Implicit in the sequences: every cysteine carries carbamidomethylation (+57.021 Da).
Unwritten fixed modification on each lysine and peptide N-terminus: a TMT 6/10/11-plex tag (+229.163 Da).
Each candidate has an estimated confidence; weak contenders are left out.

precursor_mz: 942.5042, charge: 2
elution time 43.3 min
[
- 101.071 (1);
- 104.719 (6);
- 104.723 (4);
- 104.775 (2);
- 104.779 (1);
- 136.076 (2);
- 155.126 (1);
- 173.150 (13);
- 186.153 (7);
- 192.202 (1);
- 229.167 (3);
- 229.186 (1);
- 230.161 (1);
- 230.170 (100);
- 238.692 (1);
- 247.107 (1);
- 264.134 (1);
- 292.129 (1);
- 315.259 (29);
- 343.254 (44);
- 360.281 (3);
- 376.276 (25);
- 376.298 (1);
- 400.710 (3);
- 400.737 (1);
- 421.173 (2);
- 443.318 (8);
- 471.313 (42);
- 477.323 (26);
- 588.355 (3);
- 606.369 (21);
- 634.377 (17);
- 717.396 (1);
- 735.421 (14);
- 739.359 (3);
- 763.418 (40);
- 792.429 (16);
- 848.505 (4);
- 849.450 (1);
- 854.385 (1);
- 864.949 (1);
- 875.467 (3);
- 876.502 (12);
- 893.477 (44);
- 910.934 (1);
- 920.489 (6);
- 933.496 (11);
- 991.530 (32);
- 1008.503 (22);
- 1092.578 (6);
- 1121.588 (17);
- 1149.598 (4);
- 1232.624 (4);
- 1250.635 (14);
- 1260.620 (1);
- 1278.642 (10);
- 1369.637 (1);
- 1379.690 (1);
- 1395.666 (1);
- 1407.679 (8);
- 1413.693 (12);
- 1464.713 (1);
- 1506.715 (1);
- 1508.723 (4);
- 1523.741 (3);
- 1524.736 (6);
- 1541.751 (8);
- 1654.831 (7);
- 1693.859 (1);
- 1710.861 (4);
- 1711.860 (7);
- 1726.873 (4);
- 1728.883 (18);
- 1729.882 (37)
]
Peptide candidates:
* LQYEIDTGEETK (99%)
Mods: only the fixed ones | Elemental formula: C77[13C]8H136N16[15N]2O29 | Calculated monoisotopic mass: 1882.9930 Da | Share of listed intensity explained: 81% | Protein match: Heat shock 70 kDa protein 14 (Hspa14, Q6AYB4) | Protein positions: 98-109 | Species: Rattus norvegicus | Neutral mass: 1882.994 Da | Residues the ladder does not order: none
Assignments: 101.071 imm Q | 136.076 imm Y | 230.170 whole tag | 264.134 internal QY-CO | 292.129 internal QY | 315.259 a1 | 343.254 b1 | 376.276 y1 | 421.173 internal QYE | 443.318 a2 | 471.313 b2 | 477.323 y2 | 588.355 y3-H2O | 606.369 y3 | 634.377 b3 | 717.396 y4-H2O | 735.421 a4 | 763.418 b4 | 792.429 y5 | 848.505 a5 | 875.467 y6-H2O | 876.502 b5 | 893.477 y6 | 933.496 parent-H2O 2+ | 991.530 b6 | 1008.503 y7 | 1092.578 b7 | 1121.588 y8 | 1149.598 b8 | 1232.624 y9-H2O | 1250.635 y9 | 1260.620 b9-H2O | 1278.642 b9 | 1379.690 a10 | 1407.679 b10 | 1413.693 y10 | 1508.723 b11 | 1523.741 y11-H2O | 1524.736 y11-NH3 | 1541.751 y11

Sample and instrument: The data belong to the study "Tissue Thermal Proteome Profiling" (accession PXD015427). In terms of species, the sample is from Rattus norvegicus. Enzyme used for proteolysis: trypsin. Fragment spectra were generated by HCD and measured on Q Exactive.